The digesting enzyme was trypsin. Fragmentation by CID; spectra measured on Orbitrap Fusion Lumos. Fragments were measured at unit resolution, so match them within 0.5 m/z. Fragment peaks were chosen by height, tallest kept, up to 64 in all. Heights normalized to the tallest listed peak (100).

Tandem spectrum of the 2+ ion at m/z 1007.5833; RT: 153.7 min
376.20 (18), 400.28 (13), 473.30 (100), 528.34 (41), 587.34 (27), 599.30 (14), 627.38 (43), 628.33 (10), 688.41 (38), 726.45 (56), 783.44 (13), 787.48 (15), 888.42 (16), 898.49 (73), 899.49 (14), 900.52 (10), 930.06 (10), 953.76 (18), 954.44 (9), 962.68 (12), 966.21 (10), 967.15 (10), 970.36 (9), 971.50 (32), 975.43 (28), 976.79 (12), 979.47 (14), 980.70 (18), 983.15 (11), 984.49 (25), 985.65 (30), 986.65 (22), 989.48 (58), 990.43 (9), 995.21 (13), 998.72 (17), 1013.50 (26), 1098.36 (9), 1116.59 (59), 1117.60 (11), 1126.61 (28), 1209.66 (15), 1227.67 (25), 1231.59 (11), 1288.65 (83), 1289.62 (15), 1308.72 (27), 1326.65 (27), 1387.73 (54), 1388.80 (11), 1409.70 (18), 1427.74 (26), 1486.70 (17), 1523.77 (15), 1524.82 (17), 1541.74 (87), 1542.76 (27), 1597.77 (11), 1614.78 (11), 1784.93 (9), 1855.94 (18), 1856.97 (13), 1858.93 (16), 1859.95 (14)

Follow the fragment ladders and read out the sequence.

With m/z 1007.5833 and charge 2+, the precursor has a neutral mass of 2013.152 Da.

y series, read from the C-terminus, starting from water plus a proton (19.018):
y1 376.20: +357.18 = K(+229.16)
y2 473.30: +97.10 = P
y3 587.34: +114.04 = N
y4 688.41: +101.07 = T
y5 787.48: +99.07 = V
y6 888.42: +100.94 = T
y8 1116.59: +228.17 = possibly D + L/I, or E + V, or M + P, or N + N
y9 1231.59: +115.00 = D
y10 1288.65: +57.06 = G
y11 1387.73: +99.08 = V
y12 1486.70: +98.97 = V
y13 1614.78: +128.08 = Q
Difference between MH+ and the last y ion: 399.38 = possibly A + V, or G + L/I, after taking off the terminal +229.16

b ions read from the N-terminal end; the starting point is a proton (1.007):
b2 400.28: +399.27 = possibly A + V, or G + L/I, after taking off the terminal +229.16
b3 528.34: +128.06 = Q
b4 627.38: +99.04 = V
b5 726.45: +99.07 = V
b6 783.44: +56.99 = G
b7 898.49: +115.05 = D
b8 1013.50: +115.01 = D
b9 1126.61: +113.11 = L/I
b10 1227.67: +101.06 = T
b11 1326.65: +98.98 = V
b12 1427.74: +101.09 = T
b13 1541.74: +114.00 = N
Last b ion to MH+ minus water: 454.41 = possibly K(+229.16) + P

Result: [399.27 Da]QVVGDDLTVTNPK(+229.16), incomplete where a mass is shown. Any L could be I.

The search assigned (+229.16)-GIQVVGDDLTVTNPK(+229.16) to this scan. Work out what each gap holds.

(+229.16)-GI accounts for the 399.27 gap (calc. 399.268).
The peptide's calculated mass is 2013.151 Da.

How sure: secure, 99%
Matched peaks: {"y1": 376.20, "b2": 400.28, "y2": 473.30, "b3": 528.34, "y3": 587.34, "a4": 599.30, "b4": 627.38, "b4 iso1": 628.33, "y4": 688.41, "b5": 726.45, "b6": 783.44, "y5": 787.48, "y6": 888.42, "b7": 898.49, "b7 iso1": 899.49, "precursor-18(2+)": 998.72, "b8": 1013.50, "y8": 1116.59, "y8 iso1": 1117.60, "b9": 1126.61, "b10-18": 1209.66, "b10": 1227.67, "y9": 1231.59, "y10": 1288.65, "y10 iso1": 1289.62, "b11-18": 1308.72, "b11": 1326.65, "y11": 1387.73, "y11 iso1": 1388.80, "b12-18": 1409.70, "b12": 1427.74, "y12": 1486.70, "b13-18": 1523.77, "b13-17": 1524.82, "b13": 1541.74, "b13 iso1": 1542.76, "y13": 1614.78}